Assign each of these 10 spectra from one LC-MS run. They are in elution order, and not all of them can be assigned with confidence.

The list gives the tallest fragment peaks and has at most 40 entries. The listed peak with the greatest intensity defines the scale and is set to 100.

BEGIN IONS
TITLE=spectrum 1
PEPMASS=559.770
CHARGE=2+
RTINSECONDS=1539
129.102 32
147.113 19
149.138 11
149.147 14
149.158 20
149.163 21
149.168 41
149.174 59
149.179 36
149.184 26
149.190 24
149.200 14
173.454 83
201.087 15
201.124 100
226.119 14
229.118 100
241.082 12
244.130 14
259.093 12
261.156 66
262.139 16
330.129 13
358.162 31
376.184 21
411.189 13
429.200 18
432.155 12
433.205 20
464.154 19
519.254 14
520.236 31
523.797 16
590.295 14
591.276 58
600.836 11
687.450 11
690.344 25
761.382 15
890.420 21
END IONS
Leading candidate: VEEAVASGN[Deamidated]NK (fairly high, 85%); VEEAVASGNN[Deamidated]K (very low, 15%)
Same sequence; the site is what is uncertain.
Modified residues: deamidation on N9
Monoisotopic mass: 1117.5251 Da
Peak identities under the best match: 129.102 [y1-H2O] | 147.113 [y1] | 201.087 [int. EA] | 201.124 [a2] | 229.118 [b2] | 241.082 [int. EE-H2O] | 244.130 [y2-NH3] | 259.093 [int. EE] | 261.156 [y2] | 330.129 [int. EEA] | 358.162 [b3] | 376.184 [y3] | 411.189 [b4-H2O] | 429.200 [b4] | 433.205 [y4] | 520.236 [y5] | 591.276 [y6] | 690.344 [y7] | 761.382 [y8] | 890.420 [y9]

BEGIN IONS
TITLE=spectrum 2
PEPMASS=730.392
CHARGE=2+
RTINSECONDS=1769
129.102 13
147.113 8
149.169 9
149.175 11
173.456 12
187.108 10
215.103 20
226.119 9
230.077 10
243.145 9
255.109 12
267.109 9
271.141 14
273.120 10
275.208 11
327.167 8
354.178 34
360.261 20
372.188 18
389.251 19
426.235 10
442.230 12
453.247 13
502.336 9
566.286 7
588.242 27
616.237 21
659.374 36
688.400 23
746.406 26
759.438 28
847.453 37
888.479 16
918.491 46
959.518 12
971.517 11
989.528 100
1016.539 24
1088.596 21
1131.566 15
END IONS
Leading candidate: VGNTVAATSPSDK[Methyl]AK (fairly high, 85%); other (very low, 15%)
Modified residues: methylation on K13
Monoisotopic mass: 1458.7678 Da
Peak identities: 129.102 [a2] | 147.113 [y1] | 243.145 [a3] | 255.109 [int. GNT-H2O] | 271.141 [b3] | 273.120 [int. GNT] | 354.178 [b4-H2O] | 360.261 [y3] | 372.188 [b4] | 442.230 [int. PSDK[Methyl]] | 453.247 [b5-H2O] | 659.374 [y6] | 746.406 [y7] | 847.453 [y8] | 918.491 [y9] | 971.517 [y10-H2O] | 989.528 [y10] | 1088.596 [y11]

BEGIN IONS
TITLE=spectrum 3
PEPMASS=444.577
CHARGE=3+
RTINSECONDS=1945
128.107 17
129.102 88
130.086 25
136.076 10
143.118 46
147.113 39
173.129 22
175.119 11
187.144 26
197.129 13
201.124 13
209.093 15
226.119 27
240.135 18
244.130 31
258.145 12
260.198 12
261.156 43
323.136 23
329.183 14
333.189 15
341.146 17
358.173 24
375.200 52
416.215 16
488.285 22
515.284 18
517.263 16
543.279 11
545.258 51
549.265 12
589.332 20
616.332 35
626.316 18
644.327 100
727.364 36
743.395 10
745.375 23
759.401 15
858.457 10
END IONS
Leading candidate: VTDK[Methyl]GEVTINNK (medium, 75%); VTD[Methyl]KGEVTINNK (very low, 10%); other (very low, 15%)
Same sequence; the site is what is uncertain.
Peak identities under the best match: 129.102 [y1-H2O] | 130.086 [y1-NH3] | 147.113 [y1] | 173.129 [a2] | 201.124 [b2] | 244.130 [y2-NH3] | 258.145 [b5^2+] | 261.156 [y2] | 329.183 [int. K[Methyl]GE] | 358.173 [y3-NH3] | 375.200 [y3] | 416.215 [int. TDK[Methyl]G] | 488.285 [y4] | 515.284 [b5] | 589.332 [y5] | 616.332 [a6] | 626.316 [b6-H2O] | 644.327 [b6] | 743.395 [b7]

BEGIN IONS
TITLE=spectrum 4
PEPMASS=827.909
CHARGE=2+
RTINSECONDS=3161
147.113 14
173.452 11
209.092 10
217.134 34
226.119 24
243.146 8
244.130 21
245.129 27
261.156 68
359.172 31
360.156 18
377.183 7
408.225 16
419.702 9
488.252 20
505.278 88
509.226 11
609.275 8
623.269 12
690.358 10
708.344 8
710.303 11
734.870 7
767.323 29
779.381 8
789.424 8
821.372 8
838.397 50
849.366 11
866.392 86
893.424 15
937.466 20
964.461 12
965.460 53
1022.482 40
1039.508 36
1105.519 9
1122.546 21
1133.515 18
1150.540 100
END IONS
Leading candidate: WAGH[Carbamidomethyl]NSGVVGQPFNK (low, 55%); [Carbamidomethyl]-WAGHNSGVVGQPFNK (very low, 15%); other (very low, 30%)
Same sequence; the site is what is uncertain.
Peak identities under the best match: 147.113 [y1] | 217.134 [int. PF-CO] | 226.119 [int. QP] | 243.146 [y2-H2O] | 244.130 [y2-NH3] | 245.129 [int. PF] | 261.156 [y2] | 359.172 [int. PFN] | 408.225 [y3] | 488.252 [y4-NH3] | 505.278 [y4] | 509.226 [b4] | 623.269 [b5] | 690.358 [y6] | 710.303 [b6] | 734.870 [y14^2+] | 767.323 [b7] | 789.424 [y7] | 838.397 [a8] | 849.366 [b8-NH3] | 866.392 [b8] | 937.466 [a9] | 965.460 [b9] | 1022.482 [b10] | 1122.546 [a11] | 1133.515 [b11-NH3] | 1150.540 [b11]

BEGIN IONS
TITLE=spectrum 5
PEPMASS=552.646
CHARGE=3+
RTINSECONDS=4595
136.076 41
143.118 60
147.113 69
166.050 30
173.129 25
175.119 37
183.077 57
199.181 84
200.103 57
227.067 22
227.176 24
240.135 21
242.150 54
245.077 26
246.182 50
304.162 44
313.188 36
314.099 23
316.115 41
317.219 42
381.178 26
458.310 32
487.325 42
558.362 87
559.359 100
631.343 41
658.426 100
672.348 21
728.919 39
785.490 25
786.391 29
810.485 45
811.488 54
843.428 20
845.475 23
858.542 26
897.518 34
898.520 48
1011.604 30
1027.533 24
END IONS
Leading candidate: AQTNK[Methyl]WQNIAGLAVK (medium, 80%); other (very low, 20%)
Peak identities: 147.113 [y1] | 183.077 [b2-NH3] | 200.103 [b2] | 242.150 [int. IAG] | 246.182 [y2] | 313.188 [int. AGLA] | 317.219 [y3] | 487.325 [y5] | 558.362 [y6] | 728.919 [y13^2+] | 785.490 [y8]

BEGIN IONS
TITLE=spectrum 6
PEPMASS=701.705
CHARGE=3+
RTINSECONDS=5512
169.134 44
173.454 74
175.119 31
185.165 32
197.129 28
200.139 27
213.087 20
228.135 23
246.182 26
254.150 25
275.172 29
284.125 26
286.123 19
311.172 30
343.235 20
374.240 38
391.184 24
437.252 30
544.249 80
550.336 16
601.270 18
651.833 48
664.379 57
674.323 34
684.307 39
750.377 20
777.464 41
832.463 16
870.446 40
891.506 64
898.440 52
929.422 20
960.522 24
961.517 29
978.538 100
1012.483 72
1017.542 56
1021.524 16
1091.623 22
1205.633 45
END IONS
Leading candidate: RGNTN[Deamidated]GTPVNLSNLNIYVR (fairly high, 85%); RGN[Deamidated]TNGTPVNLSNLNIYVR (very low, 10%)
Same sequence; the site is what is uncertain.
Modified residues: deamidation on N5
Monoisotopic mass: 2102.0869 Da
Peak identities under the best match: 169.134 [int. PV-CO] | 175.119 [y1] | 197.129 [int. PV] | 200.139 [int. NL-CO] | 228.135 [int. NL] | 311.172 [int. PVN] | 391.184 [b8-H2O^2+] | 437.252 [y3] | 544.249 [b5] | 550.336 [y4] | 601.270 [b6] | 664.379 [y5] | 684.307 [b7-H2O] | 777.464 [y6] | 870.446 [a9] | 891.506 [y7] | 898.440 [b9] | 960.522 [y8-H2O] | 961.517 [y8-NH3] | 978.538 [y8] | 1012.483 [b10] | 1091.623 [y9]

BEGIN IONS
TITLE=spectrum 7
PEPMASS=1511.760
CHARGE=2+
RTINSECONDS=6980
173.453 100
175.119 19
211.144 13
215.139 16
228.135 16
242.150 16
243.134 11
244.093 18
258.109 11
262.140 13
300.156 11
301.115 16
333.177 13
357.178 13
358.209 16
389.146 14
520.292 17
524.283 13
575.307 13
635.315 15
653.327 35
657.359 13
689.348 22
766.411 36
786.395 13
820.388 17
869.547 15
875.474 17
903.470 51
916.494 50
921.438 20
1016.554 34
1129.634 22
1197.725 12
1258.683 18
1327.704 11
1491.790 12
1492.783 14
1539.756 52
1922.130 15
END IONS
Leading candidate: ALTHTELHIIESIGENTQLTMNELADK isolated at M+1 (low, 60%); ALTHTELHIIESIGEN[Deamidated]TQLTMNELADK (very low, 20%); other (very low, 20%)
The 1 Da shift has two readings: isotope or deamidation.
Peak identities under the best match: 262.140 [y2] | 300.156 [int. IGE] | 301.115 [int. GEN] | 333.177 [y3] | 357.178 [int. NEL] | 524.283 [b5] | 575.307 [y5] | 635.315 [b6-H2O] | 653.327 [b6] | 689.348 [y6] | 766.411 [b7] | 820.388 [y7] | 875.474 [a8] | 903.470 [b8] | 921.438 [y8] | 1016.554 [b9] | 1129.634 [b10] | 1258.683 [b11] | 1327.704 [b12-H2O]

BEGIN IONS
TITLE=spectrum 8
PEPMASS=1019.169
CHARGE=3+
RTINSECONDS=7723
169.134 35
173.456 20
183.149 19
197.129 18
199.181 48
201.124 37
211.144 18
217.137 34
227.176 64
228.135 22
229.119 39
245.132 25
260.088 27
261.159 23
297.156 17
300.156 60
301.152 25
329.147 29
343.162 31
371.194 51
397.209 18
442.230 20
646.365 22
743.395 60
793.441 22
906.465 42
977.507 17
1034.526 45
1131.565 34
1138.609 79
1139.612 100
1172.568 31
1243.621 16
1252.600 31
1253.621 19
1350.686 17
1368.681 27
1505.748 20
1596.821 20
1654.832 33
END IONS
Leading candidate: DLAAIAMSYGHIYVAQVSMGAN[Deamidated]QQQFIK (low, 60%); DLAAIAMSYGHIYVAQVSMGANQ[Deamidated]QQFIK (very low, 5%); other (very low, 35%)
Same sequence; the site is what is uncertain.
Peak identities under the best match: 201.124 [a2] | 229.119 [b2] | 300.156 [b3] | 371.194 [b4] | 906.465 [y7] | 977.507 [y8] | 1034.526 [y9] | 1243.621 [b12] | 1252.600 [y11] | 1505.748 [b14]

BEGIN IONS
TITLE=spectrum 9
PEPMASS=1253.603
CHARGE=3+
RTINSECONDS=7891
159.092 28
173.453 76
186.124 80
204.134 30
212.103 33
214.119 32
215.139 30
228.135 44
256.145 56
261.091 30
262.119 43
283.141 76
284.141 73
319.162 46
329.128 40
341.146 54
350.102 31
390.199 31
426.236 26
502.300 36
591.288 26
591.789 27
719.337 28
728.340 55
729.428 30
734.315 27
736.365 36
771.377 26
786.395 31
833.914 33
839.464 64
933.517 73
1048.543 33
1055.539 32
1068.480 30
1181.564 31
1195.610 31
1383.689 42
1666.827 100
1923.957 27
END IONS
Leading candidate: ELSM[Oxidation]DEFWALNVEAIAPC[Carbamidomethyl]ALENAITN[Deamidated]HEAELIK (very low, 30%); EISM[Oxidation]DEFWALNVEAIAPC[Carbamidomethyl]ALENAITN[Deamidated]HEAELIK (very low, 30%); other (low, 40%)
The I/L forms fit the peaks equally well.
Peak identities under the best match: 159.092 [imm W] | 215.139 [a2] | 839.464 [y7] | 1055.539 [y9] | 1195.610 [y22-NH3^2+] | 1923.957 [y17]

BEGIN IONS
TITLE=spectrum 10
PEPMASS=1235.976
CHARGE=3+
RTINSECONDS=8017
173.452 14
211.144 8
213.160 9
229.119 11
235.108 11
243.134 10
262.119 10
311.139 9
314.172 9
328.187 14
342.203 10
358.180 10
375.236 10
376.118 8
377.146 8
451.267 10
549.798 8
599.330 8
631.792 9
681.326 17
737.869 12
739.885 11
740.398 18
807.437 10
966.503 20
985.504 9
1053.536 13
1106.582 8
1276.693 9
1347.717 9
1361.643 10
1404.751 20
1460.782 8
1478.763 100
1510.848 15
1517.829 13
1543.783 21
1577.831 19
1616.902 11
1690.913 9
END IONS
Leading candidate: NFN[Deamidated]PLM[Oxidation]ATAADVVIVEALEIVPAGSLSPEHLDISR (fairly high, 85%); other (very low, 15%)
Modified residues: deamidation on N3 and oxidation on M6
Monoisotopic mass: 3704.8971 Da
Peak identities: 211.144 [int. PL] | 213.160 [int. VI] | 229.119 [int. VE] | 243.134 [int. LE] | 262.119 [b2] | 314.172 [int. DVV] | 342.203 [int. IVE] | 358.180 [int. PLM[Oxidation]] | 375.236 [y3] | 377.146 [b3] | 739.885 [y14^2+] | 966.503 [y8] | 1053.536 [y9] | 1361.643 [b13] | 1478.763 [y14] | 1543.783 [b30-NH3^2+] | 1577.831 [y15] | 1690.913 [y16]

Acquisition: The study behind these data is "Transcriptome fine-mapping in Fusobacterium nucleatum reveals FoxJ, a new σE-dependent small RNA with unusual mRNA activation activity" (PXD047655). The biological material was derived from Fusobacterium nucleatum subsp. nucleatum ATCC 23726. The sample: strain: ATCC 23726; material: cells; genome: NZ_CP028109.1. The enzyme used for digestion was trypsin. Spectra were recorded on Orbitrap Fusion using HCD fragmentation.